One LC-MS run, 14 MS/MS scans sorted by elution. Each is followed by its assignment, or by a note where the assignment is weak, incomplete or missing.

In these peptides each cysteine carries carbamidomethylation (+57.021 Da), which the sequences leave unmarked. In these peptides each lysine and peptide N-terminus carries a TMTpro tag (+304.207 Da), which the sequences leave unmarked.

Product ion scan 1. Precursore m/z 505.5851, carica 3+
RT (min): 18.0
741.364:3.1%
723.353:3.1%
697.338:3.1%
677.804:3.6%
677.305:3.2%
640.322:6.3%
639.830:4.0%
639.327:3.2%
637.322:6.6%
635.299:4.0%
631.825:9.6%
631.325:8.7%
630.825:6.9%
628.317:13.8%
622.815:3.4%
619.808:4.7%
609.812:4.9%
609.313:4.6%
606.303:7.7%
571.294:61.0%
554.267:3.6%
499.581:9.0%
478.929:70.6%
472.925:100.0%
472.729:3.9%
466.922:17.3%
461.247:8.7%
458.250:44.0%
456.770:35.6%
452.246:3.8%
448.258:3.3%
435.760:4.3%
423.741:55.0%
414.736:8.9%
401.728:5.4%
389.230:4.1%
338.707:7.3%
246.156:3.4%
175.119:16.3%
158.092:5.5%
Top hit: TNRTS(ph)PNNAR
Chance of being right: 0.99
Alternative assignments: n/a
Monoisotopic mass: 1513.7323 Da; Precursor mass error: +0.8 ppm; Cleavages seen: 5 of 9; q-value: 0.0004
Identified fragments: 175.119 y1 | 246.156 y2 | 571.294 y5 | 338.707 b3^2+ | 389.230 b4^2+ | 472.729 b5^2+ | 635.299 b8^2+ | 158.092 y1-17 | 554.267 y5-17 | 640.322 y6-98 | 741.364 y7-98 | 423.741 b5-98^2+ | 472.925 precursor-98^3+ | 499.581 precursor-18^3+

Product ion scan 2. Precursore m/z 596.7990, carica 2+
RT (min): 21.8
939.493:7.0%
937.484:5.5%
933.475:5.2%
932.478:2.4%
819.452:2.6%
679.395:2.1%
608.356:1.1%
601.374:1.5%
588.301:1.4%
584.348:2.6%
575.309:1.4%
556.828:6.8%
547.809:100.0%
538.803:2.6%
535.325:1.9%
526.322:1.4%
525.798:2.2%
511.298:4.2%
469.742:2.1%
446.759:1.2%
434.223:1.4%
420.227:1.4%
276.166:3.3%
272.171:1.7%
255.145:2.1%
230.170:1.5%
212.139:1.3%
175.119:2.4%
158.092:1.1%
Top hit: TTTAAS(ph)TR
Chance of being right: 0.98
Alternative assignments: n/a
Monoisotopic mass: 1191.5821 Da; Precursor mass error: +1.1 ppm; Cleavages seen: 4 of 7; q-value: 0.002
Identified fragments: 175.119 y1 | 276.166 y2 | 608.356 b3 | 679.395 b4 | 158.092 y1-17 | 588.301 y6-98 | 819.452 b6-98 | 547.809 precursor-98^2+

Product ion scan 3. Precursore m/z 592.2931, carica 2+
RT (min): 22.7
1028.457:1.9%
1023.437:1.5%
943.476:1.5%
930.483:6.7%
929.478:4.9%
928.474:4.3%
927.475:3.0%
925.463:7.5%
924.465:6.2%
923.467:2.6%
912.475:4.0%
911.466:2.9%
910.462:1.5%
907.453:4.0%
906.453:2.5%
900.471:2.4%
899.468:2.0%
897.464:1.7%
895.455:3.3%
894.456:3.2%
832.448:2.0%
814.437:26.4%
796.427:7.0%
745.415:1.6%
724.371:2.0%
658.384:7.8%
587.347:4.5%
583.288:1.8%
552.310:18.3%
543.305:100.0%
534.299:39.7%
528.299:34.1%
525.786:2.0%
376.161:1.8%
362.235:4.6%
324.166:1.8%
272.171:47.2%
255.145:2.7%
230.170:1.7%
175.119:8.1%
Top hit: GPQASS(ph)PR
Chance of being right: 0.99
Alternative assignments: n/a
Monoisotopic mass: 1182.5719 Da; Precursor mass error: -0.2 ppm; Cleavages seen: 6 of 7; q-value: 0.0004
Identified fragments: 175.119 y1 | 272.171 y2 | 362.235 b1 | 587.347 b3 | 658.384 b4 | 745.415 b5 | 255.145 y2-17 | 724.371 y7-98 | 814.437 b6-98 | 543.305 precursor-98^2+ | 583.288 precursor-18^2+

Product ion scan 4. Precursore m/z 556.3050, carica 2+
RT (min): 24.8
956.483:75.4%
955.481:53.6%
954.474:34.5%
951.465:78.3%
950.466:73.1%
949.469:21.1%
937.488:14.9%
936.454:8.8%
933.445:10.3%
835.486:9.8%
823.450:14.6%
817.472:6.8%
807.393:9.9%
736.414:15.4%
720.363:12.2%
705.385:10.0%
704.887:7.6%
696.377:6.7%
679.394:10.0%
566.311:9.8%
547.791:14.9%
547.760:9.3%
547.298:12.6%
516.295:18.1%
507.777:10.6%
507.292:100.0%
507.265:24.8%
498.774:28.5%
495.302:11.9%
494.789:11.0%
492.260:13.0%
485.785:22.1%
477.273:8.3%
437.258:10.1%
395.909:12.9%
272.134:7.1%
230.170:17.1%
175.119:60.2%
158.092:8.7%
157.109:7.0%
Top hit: SSSLGSNR
Chance of being right: 0.99
Alternative assignments: n/a
Monoisotopic mass: 1110.5954 Da; Precursor mass error: +0.1 ppm; Cleavages seen: 6 of 7; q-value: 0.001
Identified fragments: 175.119 y1 | 720.363 y7 | 566.311 b3 | 679.394 b4 | 736.414 b5 | 823.450 b6 | 937.488 b7 | 157.109 y1-18 | 158.092 y1-17 | 272.134 y2-17 | 547.298 precursor-18^2+ | 547.791 precursor-17^2+

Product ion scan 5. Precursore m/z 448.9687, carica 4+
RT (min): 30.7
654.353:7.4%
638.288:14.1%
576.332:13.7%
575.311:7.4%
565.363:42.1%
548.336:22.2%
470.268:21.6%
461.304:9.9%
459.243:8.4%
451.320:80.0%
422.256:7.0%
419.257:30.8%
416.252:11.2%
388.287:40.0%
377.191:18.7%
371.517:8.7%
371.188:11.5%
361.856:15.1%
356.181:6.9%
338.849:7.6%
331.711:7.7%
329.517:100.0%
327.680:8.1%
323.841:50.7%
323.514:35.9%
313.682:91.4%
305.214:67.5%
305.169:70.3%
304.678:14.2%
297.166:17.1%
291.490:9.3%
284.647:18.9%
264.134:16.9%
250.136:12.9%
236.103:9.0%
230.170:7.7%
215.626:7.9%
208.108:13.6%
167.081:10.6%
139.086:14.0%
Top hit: NSS(ph)PPPS(ph)PNK
Chance of being right: 0.80
Alternative assignments: NS(ph)SPPPS(ph)PNK (confidence 0.15)
Identified fragments (first sequence): 451.320 y1 | 565.363 y2 | 331.711 y3^2+ | 419.257 b1 | 548.336 y2-17 | 575.311 b3-98 | 305.214 tag ion

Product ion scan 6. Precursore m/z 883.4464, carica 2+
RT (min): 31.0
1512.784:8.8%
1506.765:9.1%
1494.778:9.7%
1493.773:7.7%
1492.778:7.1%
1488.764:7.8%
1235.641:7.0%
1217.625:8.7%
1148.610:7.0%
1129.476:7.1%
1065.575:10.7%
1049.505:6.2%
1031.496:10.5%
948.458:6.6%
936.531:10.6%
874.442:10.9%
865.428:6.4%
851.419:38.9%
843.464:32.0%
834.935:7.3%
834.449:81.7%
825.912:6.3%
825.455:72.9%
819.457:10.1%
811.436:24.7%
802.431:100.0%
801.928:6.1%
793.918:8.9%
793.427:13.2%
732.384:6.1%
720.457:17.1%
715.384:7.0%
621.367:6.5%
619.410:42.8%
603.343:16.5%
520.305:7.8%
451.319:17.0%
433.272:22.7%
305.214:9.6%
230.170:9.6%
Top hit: QST(ph)ESETPAK
Chance of being right: 0.98
Alternative assignments: n/a
Monoisotopic mass: 1764.8792 Da; Precursor mass error: -0.5 ppm; Cleavages seen: 7 of 9; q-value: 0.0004
Identified fragments: 451.319 y1 | 619.410 y3 | 720.457 y4 | 936.531 y6 | 1065.575 y7 | 433.272 b1 | 520.305 b2 | 1148.610 y8-98 | 1235.641 y9-98 | 603.343 b3-98 | 732.384 b4-98 | 948.458 b6-98 | 1049.505 b7-98 | 1129.476 b7-18 | 874.442 precursor-18^2+ | 305.214 tag ion

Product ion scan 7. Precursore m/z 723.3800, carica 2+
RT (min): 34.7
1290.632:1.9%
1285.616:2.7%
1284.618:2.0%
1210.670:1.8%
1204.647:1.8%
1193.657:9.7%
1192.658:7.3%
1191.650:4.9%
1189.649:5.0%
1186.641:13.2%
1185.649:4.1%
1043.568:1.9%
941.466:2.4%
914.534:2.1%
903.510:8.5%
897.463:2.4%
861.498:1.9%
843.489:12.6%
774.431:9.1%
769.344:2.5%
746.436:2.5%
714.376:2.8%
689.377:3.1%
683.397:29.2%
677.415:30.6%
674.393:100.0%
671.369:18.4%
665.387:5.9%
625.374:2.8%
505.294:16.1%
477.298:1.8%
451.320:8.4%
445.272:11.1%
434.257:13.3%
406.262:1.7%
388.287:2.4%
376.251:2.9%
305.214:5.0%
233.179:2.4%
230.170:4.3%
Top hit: EAPS(ph)PEK
Chance of being right: 0.99
Alternative assignments: n/a
Monoisotopic mass: 1444.7460 Da; Precursor mass error: -0.4 ppm; Cleavages seen: 4 of 6; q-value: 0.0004
Identified fragments: 451.320 y1 | 677.415 y3 | 941.466 y5 | 434.257 b1 | 505.294 b2 | 769.344 b4 | 746.436 y4-98 | 843.489 y5-98 | 914.534 y6-98 | 671.369 b4-98 | 897.463 b6-98 | 406.262 a1 | 477.298 a2 | 674.393 precursor-98^2+ | 714.376 precursor-18^2+ | 305.214 tag ion

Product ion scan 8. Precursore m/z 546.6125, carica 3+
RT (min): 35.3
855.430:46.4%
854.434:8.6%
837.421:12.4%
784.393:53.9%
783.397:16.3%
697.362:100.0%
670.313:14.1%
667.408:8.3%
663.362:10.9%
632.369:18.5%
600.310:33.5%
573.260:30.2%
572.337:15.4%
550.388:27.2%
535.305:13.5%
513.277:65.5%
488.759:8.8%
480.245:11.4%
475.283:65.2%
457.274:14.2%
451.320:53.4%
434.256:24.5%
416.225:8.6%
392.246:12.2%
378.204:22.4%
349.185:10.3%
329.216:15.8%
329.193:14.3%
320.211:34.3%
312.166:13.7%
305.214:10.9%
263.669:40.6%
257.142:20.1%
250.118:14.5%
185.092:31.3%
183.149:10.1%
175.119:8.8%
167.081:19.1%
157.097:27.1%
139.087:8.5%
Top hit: ST(ph)PLASPSPSPGR
Chance of being right: 0.98
Alternative assignments: n/a
Monoisotopic mass: 1636.8146 Da; Precursor mass error: +0.6 ppm; Cleavages seen: 11 of 12; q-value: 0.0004
Identified fragments: 175.119 y1 | 329.193 y3 | 416.225 y4 | 513.277 y5 | 257.142 y5^2+ | 600.310 y6 | 697.362 y7 | 349.185 y7^2+ | 784.393 y8 | 855.430 y9 | 392.246 b1 | 573.260 b2 | 670.313 b3 | 783.397 b4 | 854.434 b5 | 312.166 y3-17 | 837.421 y9-18 | 475.283 b2-98 | 572.337 b3-98 | 157.097 internal-SP-28 | 167.081 internal-SP-18 | 185.092 internal-SP | 305.214 tag ion

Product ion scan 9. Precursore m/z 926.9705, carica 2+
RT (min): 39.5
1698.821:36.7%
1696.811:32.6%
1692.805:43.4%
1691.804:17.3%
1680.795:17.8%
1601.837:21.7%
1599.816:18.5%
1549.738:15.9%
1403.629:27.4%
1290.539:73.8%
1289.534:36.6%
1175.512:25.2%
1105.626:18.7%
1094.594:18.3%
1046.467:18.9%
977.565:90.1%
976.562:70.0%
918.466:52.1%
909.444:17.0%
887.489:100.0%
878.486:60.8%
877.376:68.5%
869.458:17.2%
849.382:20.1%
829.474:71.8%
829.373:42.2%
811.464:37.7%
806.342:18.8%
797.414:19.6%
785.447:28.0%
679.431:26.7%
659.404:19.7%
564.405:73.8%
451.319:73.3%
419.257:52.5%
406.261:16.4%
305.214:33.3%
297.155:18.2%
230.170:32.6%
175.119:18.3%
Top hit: NSY(ph)GAPAEDIK
Chance of being right: 0.98
Alternative assignments: n/a
Monoisotopic mass: 1851.9265 Da; Precursor mass error: -0.0 ppm; Cleavages seen: 6 of 10; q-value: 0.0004
Identified fragments: 451.319 y1 | 564.405 y2 | 679.431 y3 | 976.562 y6 | 419.257 b1 | 806.342 b4 | 877.376 b5 | 1289.534 b9 | 849.382 a5 | 297.155 internal-GAPA | 305.214 tag ion

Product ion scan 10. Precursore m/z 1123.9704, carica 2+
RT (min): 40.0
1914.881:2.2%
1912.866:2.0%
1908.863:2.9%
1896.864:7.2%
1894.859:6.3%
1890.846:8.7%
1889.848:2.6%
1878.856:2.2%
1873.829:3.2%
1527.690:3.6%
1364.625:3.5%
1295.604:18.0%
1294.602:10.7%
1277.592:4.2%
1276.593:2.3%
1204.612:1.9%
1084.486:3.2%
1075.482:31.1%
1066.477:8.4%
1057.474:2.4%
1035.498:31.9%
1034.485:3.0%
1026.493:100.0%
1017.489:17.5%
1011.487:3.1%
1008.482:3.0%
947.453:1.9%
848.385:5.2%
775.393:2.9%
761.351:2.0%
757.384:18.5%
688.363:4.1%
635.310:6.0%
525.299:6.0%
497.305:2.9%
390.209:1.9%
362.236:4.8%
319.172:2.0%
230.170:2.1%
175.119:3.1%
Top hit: GYYS(ph)PYSVSGS(ph)GSTAGSR
Chance of being right: 0.75
Alternative assignments: GYYS(ph)PYSVS(ph)GSGSTAGSR (confidence 0.20)
Identified fragments (first sequence): 175.119 y1 | 319.172 y3 | 390.209 y4 | 635.310 y7 | 362.236 b1 | 525.299 b2 | 688.363 b3 | 761.351 y9-98 | 848.385 y10-98 | 947.453 y11-98 | 1034.485 y12-98 | 1294.602 y14-98 | 757.384 b4-98 | 497.305 a2

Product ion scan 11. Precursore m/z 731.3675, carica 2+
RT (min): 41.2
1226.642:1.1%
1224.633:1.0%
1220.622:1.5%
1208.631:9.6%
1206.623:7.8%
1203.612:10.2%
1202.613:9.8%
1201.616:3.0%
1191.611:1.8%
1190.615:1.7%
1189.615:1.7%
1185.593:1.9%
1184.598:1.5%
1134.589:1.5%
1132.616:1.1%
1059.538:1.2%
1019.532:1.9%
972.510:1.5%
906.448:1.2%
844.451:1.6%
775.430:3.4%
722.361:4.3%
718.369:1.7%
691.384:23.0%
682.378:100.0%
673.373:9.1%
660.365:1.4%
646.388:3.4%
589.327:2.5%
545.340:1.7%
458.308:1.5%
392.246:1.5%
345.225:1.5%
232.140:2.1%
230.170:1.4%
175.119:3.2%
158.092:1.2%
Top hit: SQS(ph)ETSLLGR
Chance of being right: 0.98
Alternative assignments: n/a
Monoisotopic mass: 1460.7197 Da; Precursor mass error: +0.5 ppm; Cleavages seen: 8 of 9
Identified fragments: 175.119 y1 | 232.140 y2 | 345.225 y3 | 458.308 y4 | 545.340 y5 | 646.388 y6 | 775.430 y7 | 392.246 b1 | 158.092 y1-17 | 844.451 y8-98 | 972.510 y9-98 | 589.327 b3-98 | 718.369 b4-98 | 906.448 b6-98 | 1019.532 b7-98 | 1132.616 b8-98 | 682.378 precursor-98^2+ | 722.361 precursor-18^2+

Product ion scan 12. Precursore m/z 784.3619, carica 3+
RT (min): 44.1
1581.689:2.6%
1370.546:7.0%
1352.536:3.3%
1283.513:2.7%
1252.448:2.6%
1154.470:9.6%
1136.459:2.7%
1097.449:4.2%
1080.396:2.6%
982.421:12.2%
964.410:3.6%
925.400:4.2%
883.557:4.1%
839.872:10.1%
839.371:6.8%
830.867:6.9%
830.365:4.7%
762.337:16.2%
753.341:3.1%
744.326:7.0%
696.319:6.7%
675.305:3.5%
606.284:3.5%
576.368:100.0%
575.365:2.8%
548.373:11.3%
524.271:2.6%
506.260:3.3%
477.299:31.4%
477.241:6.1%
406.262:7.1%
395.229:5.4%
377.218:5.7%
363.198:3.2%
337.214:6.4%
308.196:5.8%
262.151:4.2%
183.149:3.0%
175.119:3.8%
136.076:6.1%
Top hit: TAVPPLSEGDGYSS(ph)ENTSR
Chance of being right: 0.80
Alternative assignments: TAVPPLSEGDGYS(ph)SENTSR (confidence 0.20)
Identified fragments (first sequence): 175.119 y1 | 262.151 y2 | 363.198 y3 | 477.241 y4 | 606.284 y5 | 1080.396 y9 | 1252.448 y11 | 406.262 b1 | 477.299 b2 | 576.368 b3 | 883.557 b6 | 675.305 y6-98 | 762.337 y7-98 | 925.400 y8-98 | 982.421 y9-98 | 1097.449 y10-98 | 1154.470 y11-98 | 1283.513 y12-98 | 1370.546 y13-98 | 839.371 y16-98^2+ | 964.410 y18-18^2+ | 548.373 a3 | 308.196 internal-PPL | 395.229 internal-PPLS | 524.271 internal-PPLSE | 136.076 immonium Y | 839.872 y16-98^2+ M+1

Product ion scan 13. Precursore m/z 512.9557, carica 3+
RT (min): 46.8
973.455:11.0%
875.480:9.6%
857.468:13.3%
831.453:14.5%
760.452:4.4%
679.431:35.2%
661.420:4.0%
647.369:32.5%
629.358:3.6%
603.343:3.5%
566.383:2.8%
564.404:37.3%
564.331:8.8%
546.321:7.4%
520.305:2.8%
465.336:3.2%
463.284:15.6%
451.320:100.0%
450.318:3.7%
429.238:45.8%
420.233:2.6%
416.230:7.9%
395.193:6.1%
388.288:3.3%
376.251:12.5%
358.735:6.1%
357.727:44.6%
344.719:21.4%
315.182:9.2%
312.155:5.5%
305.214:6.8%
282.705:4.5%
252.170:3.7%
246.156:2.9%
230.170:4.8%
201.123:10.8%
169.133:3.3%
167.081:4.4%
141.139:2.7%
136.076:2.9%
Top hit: ASTT(ph)LDIK
Chance of being right: 0.90
Alternative assignments: AST(ph)TLDIK (confidence 0.05)
Monoisotopic mass: 1535.8457 Da; Precursor mass error: -0.3 ppm; Cleavages seen: 6 of 7; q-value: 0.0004
Identified fragments (first sequence): 451.320 y1 | 564.404 y2 | 282.705 y2^2+ | 679.431 y3 | 376.251 b1 | 463.284 b2 | 564.331 b3 | 973.455 b6 | 661.420 y3-18 | 546.321 b3-18 | 647.369 b4-98 | 760.452 b5-98 | 875.480 b6-98 | 305.214 tag ion

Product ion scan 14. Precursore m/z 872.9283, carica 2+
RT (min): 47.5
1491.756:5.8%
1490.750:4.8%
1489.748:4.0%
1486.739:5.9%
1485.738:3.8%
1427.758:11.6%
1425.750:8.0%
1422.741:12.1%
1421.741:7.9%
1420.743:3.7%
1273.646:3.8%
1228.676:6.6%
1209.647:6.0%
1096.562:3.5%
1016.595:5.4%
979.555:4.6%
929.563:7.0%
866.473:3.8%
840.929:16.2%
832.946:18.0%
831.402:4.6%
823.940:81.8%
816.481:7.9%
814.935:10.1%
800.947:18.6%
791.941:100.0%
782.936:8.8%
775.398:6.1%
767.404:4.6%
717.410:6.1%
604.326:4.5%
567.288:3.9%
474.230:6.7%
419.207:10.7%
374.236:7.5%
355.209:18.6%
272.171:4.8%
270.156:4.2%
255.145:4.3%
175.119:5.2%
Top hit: S(ph)TELVLSPDM(ox)PR
Chance of being right: 0.99
Alternative assignments: n/a
Monoisotopic mass: 1743.8439 Da; Precursor mass error: -1.1 ppm; Cleavages seen: 5 of 11; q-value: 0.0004
Identified fragments: 175.119 y1 | 272.171 y2 | 419.207 y3 | 831.402 y7 | 1273.646 y11 | 255.145 y2-17 | 355.209 y3-64 | 567.288 y5-64 | 767.404 y7-64 | 866.473 y8-64 | 979.555 y9-64 | 1209.647 y11-64 | 604.326 b3-98 | 717.410 b4-98 | 816.481 b5-98 | 929.563 b6-98 | 1016.595 b7-98 | 1096.562 b7-18 | 1228.676 b9-98 | 823.940 precursor-98^2+ | 840.929 precursor-64^2+

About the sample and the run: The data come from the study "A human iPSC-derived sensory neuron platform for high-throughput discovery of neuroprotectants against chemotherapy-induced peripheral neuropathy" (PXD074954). Sampled organism(s): Homo sapiens. Recorded for this sample: run type: fraction series; extract: Fe-NTA phosphopeptide enrichment; fraction: 21. The digestion used trypsin. For these measurements the instrument was Orbitrap Ascend and fragmentation was done by HCD.